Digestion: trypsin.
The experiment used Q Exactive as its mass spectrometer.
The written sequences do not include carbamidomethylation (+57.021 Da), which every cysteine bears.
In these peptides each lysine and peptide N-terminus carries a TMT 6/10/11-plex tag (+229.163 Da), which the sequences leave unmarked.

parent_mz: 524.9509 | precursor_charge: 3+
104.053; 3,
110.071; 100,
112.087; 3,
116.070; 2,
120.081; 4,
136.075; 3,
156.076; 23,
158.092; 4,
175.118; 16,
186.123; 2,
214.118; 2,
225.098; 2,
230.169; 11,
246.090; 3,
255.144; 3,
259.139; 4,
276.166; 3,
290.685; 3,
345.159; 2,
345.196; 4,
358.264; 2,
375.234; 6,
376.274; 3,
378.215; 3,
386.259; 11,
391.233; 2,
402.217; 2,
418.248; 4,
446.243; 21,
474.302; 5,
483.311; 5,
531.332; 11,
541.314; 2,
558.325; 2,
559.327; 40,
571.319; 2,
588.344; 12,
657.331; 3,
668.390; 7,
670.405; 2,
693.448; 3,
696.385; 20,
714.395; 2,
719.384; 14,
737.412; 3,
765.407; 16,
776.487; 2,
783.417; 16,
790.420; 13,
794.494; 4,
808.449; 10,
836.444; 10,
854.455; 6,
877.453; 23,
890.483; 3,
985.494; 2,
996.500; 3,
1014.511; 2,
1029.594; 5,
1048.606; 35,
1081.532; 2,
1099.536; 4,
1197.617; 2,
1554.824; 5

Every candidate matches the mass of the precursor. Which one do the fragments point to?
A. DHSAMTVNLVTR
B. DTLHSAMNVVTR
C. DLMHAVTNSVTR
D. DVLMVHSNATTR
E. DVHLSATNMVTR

(B)
Count the b and y ions that match: 4 for A, 17 for B, 4 for C, 3 for D and 4 for E.

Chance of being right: 99%
Peaks accounted for: 110.07 Imm-H; 559.33 b3; 877.45 y8; 446.24 b2; 696.39 b4; 175.12 y1; 765.41 b5-H2O; 783.42 b5; 719.38 y6; 790.42 y7; 588.34 y5; 230.17 intact tag; 531.33 a3; 836.44 b6-H2O; 668.39 a4; 854.46 b6; 375.23 y3; 474.30 y4; 345.20 b1; 158.09 y1-NH3; 259.14 y2-NH3; 418.25 a2; 1099.54 b8; 104.05 Imm-M; 246.09 MN internal; 112.09 Imm-R-NH3; 996.50 y9-H2O; 276.17 y2; 225.10 HS internal; 985.49 b7; 214.12 NV internal; 541.31 b3-H2O; 186.12 NV-CO internal; 345.16 MNV internal; 1081.53 b8-H2O; 571.32 y5-NH3; 1014.51 y9